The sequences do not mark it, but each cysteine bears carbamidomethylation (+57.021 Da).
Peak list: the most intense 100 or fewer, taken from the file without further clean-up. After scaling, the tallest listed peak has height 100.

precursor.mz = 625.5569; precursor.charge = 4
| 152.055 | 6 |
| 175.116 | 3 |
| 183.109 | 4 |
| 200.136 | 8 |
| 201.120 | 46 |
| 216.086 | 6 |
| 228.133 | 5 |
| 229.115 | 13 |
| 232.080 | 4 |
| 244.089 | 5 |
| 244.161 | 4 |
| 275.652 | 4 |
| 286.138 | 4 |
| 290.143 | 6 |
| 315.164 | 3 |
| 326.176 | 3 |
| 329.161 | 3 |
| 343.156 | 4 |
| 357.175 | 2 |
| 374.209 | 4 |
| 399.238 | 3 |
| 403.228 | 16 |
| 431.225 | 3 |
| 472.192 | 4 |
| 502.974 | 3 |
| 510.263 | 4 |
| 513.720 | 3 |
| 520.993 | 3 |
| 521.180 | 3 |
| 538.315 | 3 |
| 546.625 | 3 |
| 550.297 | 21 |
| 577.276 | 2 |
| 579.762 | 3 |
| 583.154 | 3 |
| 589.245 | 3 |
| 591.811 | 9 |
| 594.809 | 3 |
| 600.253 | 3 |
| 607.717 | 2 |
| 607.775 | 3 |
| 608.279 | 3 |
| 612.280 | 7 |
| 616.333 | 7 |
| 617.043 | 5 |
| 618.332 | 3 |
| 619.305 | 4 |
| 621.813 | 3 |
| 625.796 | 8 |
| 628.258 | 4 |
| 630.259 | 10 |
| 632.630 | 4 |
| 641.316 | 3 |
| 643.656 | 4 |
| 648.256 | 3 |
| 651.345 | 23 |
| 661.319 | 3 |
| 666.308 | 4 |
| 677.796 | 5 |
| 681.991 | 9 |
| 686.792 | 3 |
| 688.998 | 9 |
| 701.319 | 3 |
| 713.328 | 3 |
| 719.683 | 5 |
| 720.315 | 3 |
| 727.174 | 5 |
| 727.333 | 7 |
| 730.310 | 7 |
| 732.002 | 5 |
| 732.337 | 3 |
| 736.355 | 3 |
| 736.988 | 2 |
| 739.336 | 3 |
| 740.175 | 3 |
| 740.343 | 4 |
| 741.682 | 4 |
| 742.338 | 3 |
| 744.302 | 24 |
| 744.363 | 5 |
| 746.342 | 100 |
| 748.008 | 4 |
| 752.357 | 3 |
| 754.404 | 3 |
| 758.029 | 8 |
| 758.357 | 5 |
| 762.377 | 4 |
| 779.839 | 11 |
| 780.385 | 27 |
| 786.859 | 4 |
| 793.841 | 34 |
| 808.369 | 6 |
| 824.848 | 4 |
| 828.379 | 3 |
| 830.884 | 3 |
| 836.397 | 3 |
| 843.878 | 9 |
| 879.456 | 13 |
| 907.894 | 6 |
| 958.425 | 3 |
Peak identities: no ion series assigned
Best candidate: unassigned
Observed mass: 2498.198 Da

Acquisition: Enzyme: trypsin. Run on impact II.